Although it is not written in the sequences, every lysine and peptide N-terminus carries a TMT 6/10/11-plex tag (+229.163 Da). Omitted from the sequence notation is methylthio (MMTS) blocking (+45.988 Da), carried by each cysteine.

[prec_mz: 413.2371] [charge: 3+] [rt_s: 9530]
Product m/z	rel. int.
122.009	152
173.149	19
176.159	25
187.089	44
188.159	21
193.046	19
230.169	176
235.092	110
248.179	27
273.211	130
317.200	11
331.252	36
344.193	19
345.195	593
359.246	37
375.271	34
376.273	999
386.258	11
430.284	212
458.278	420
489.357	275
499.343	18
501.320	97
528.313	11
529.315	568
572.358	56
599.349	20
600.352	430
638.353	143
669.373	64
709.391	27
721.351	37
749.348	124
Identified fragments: 376.27: y1 +K, 489.36: y2 +I, 638.35: y3 +C, 709.39: y4 +A, 345.20: b1 +D, 458.28: b2 +L, 529.32: b3 +A, 600.35: b4 +A, 749.35: b5 +C, 359.25: y1-NH3, 317.20: a1, 430.28: a2, 501.32: a3, 572.36: a4, 721.35: a5, 230.17: intact tag
Candidate sequences:
1. DLAACIK (high, 99%)
PTMs: only the fixed ones; Elemental formula: C48[13C]8H98N10[15N]2O14S2; Theoretical neutral mass: 1236.6976 Da; Mass error: -6.6 ppm; Intensity explained: 85%; Bonds covered: 6 of 6; Order not fixed by the main ion series: none

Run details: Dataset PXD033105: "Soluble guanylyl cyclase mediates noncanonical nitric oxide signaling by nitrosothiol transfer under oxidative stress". The study's record names Mus musculus and Rattus norvegicus. The enzyme used for digestion was trypsin. Instrument | Q Exactive HF.